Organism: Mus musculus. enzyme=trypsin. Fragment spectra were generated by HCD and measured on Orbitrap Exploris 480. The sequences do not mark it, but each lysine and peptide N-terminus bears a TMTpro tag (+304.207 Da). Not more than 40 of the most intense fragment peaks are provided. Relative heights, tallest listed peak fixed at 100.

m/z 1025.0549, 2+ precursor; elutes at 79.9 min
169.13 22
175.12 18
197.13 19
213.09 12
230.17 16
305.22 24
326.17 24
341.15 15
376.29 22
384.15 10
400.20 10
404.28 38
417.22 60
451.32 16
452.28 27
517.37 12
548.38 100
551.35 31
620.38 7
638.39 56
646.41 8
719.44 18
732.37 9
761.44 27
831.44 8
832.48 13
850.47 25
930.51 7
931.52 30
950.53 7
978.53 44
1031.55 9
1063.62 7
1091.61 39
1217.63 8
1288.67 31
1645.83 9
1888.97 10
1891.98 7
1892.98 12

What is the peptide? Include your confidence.
VLEDAWTVVSLDNQR
Confidence: 99%
Other candidates: none in contention

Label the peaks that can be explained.
| m/z | ion |
|---|---|
| 175.12 | y1 |
| 305.22 | whole tag |
| 376.29 | a1 |
| 400.20 | y3-NH3 |
| 404.28 | b1 |
| 417.22 | y3 |
| 517.37 | b2 |
| 646.41 | b3 |
| 732.37 | y6 |
| 761.44 | b4 |
| 831.44 | y7 |
| 832.48 | b5 |
| 930.51 | y8 |
| 1031.55 | y9 |
| 1217.63 | y10 |
| 1288.67 | y11 |
| 1645.83 | y14 |